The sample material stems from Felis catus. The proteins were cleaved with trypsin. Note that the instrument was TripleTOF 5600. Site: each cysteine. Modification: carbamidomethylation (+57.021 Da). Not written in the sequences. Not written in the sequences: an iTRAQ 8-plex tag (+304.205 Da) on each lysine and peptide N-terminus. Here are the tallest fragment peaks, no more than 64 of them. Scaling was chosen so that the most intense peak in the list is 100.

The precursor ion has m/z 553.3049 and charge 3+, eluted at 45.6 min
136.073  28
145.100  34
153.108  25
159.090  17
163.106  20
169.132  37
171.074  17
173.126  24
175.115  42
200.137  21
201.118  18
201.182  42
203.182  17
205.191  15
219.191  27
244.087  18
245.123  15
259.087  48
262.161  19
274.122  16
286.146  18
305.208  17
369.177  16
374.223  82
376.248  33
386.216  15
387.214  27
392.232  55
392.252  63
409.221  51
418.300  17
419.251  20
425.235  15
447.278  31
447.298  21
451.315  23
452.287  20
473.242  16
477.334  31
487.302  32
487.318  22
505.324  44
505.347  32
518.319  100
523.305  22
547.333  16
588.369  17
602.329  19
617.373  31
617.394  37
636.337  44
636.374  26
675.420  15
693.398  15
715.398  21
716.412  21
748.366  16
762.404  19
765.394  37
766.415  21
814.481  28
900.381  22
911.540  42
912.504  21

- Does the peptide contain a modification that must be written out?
  Negative.

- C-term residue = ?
  Arginine, i.e. R.

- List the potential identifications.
    SLTSSLENIFSR (secure)

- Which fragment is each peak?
  m/z 245.123: y2-17
m/z 392.252: b1
m/z 409.221: y3
m/z 477.334: a2
m/z 487.318: b2-18
m/z 505.324: b2
m/z 588.369: b3-18
m/z 636.337: y5
m/z 693.398: b4
m/z 748.366: y6-17
m/z 765.394: y6

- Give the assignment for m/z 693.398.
  The signal at m/z 693.398 corresponds to b4, namely the first 4 residues (SLTS), charge 1+.

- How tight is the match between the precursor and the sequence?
  Expected m/z 553.3069; deviation -3.7 ppm.